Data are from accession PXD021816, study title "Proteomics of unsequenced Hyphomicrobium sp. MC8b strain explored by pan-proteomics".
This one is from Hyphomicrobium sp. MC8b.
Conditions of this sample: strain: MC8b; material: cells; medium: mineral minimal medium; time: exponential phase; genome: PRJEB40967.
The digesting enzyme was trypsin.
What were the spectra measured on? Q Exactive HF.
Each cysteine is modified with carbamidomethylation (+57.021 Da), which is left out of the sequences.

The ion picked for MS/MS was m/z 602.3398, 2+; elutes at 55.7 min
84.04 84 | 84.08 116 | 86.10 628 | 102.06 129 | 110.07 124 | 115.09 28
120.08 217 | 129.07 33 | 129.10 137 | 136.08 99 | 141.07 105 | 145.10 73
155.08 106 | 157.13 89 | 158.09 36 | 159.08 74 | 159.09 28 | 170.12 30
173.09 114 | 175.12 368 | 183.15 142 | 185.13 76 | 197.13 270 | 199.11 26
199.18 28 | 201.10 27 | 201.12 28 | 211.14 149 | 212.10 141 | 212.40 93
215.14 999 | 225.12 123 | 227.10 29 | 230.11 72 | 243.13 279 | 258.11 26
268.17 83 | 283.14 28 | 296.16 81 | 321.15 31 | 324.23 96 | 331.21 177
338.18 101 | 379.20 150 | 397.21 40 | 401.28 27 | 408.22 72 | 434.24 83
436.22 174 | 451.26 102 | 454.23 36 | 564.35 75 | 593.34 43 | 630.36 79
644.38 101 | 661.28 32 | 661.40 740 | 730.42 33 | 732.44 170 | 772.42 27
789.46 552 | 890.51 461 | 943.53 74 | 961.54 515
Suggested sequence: ELATGAPILYR (99%)
Modified residues: none
Theoretical neutral mass: 1202.6659 Da
Mass error: -0.7 ppm
Share of listed intensity explained: 79%
Backbone bonds with an ion: 9 of 10
Peak identities: [(215.14, "a2"), (661.40, "y5"), (86.10, "imm L/I"), (789.46, "y7"), (961.54, "y9"), (890.51, "y8"), (175.12, "y1"), (243.13, "b2"), (331.21, "y5(2+)"), (732.44, "y6"), (211.14, "internal PI"), (183.15, "internal PI-CO"), (212.10, "internal ATG-H2O"), (102.06, "a1"), (225.12, "b2-H2O"), (173.09, "internal AT"), (155.08, "internal AT-H2O"), (141.07, "internal TG-H2O"), (451.26, "y3"), (644.38, "y5-NH3"), (338.18, "y2"), (136.08, "imm Y"), (324.23, "internal PIL"), (157.13, "internal LA-CO"), (84.04, "imm E-H2O"), (434.24, "y3-NH3"), (296.16, "b3-H2O"), (185.13, "internal LA"), (564.35, "y4"), (159.08, "internal TG"), (943.53, "y9-H2O"), (145.10, "internal AT-CO"), (230.11, "internal ATG"), (593.34, "parent-H2O(2+)"), (397.21, "b4-H2O"), (158.09, "y1-NH3"), (454.23, "b5-H2O"), (129.07, "internal GA"), (321.15, "y2-NH3")]